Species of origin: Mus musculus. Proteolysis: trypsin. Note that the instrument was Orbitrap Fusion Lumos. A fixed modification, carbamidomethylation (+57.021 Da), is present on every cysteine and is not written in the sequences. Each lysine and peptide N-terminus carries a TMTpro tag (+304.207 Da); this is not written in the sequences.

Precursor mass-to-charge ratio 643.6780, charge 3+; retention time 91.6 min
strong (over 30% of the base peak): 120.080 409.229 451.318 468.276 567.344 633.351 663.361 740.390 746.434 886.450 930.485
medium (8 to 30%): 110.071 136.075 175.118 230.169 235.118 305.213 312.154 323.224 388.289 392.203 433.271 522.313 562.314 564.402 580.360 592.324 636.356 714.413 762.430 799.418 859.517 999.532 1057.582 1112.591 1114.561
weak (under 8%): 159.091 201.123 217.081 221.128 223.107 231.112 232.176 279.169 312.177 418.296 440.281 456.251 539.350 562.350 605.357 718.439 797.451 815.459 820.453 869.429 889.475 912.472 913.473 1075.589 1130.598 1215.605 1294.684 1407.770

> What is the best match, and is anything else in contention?
- YVFTDISYNIPHR (confidence 99%)

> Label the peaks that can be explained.
b2 (567.344) | b5 (930.485) | Imm-F (120.080) | y7 (886.450) | b1 (468.276) | y3 (409.229) | b3 (714.413) | Imm-Y (136.075) | intact tag (305.213) | y1 (175.118) | y6 (799.418) | y5 (636.356) | y3-NH3 (392.203) | Imm-H (110.071) | PH internal (235.118) | y9 (1114.561) | y4 (522.313) | b7-H2O (1112.591) | y8 (999.532) | a1 (440.281) | b4 (815.459) | a2 (539.350) | IS internal (201.123) | b4-H2O (797.451) | TD internal (217.081) | y7-NH3 (869.429) | y10 (1215.605) | b5-H2O (912.472) | b7 (1130.598) | y2 (312.177)
Probably co-isolated: QEALIESLCEK (3+), giving y1 (451.318) | b2 (562.314) | y2 (580.360) | b3 (633.351) | y3 (740.390) | b4 (746.434) | b5 (859.517) | b7 (1075.589)